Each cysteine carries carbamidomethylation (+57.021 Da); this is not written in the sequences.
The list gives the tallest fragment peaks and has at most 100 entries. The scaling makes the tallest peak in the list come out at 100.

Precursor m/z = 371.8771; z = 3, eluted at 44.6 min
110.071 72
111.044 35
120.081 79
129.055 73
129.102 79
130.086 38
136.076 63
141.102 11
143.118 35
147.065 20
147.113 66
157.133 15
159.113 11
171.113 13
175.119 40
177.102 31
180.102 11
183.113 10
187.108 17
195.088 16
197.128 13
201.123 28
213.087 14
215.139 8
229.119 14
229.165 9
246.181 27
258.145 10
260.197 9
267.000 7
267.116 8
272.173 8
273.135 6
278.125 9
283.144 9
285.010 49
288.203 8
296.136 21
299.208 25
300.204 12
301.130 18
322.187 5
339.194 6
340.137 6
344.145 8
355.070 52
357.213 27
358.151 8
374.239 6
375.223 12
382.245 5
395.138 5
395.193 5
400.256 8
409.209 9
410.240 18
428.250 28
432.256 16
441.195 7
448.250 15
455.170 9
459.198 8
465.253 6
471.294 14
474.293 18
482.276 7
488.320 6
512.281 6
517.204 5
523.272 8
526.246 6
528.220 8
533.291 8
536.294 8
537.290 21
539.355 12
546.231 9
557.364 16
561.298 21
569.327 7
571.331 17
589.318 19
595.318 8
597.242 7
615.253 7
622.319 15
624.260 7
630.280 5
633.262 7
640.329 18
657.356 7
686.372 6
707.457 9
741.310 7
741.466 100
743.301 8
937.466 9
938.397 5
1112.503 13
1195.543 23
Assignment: KGIEPDVEVK
Confidence: very high
Precursor error: +1.6 ppm
Intensity explained: 23%
Backbone bonds with an ion: 7 of 9
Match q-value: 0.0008
Order taken from the database: K1-I3
What each peak is: 147.11 is y1 +K, 246.18 is y2 +V, 375.22 is y3 +E, 474.29 is y4 +V, 589.32 is y5 +D, 686.37 is y6 +P, 299.21 is b3 +KGI, 428.25 is b4 +E, 640.33 is b6 +PD, 129.10 is y1-H2O, 130.09 is y1-NH3, 357.21 is y3-H2O, 141.10 is b3-H2O++, 410.24 is b4-H2O, 622.32 is b6-H2O, 400.26 is a4

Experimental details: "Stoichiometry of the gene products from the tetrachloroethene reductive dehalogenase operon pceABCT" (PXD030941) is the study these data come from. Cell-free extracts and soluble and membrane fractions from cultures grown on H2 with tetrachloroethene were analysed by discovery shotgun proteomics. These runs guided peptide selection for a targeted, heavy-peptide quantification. Enzyme used for proteolysis: trypsin. Instrument of acquisition: Orbitrap Exploris 480.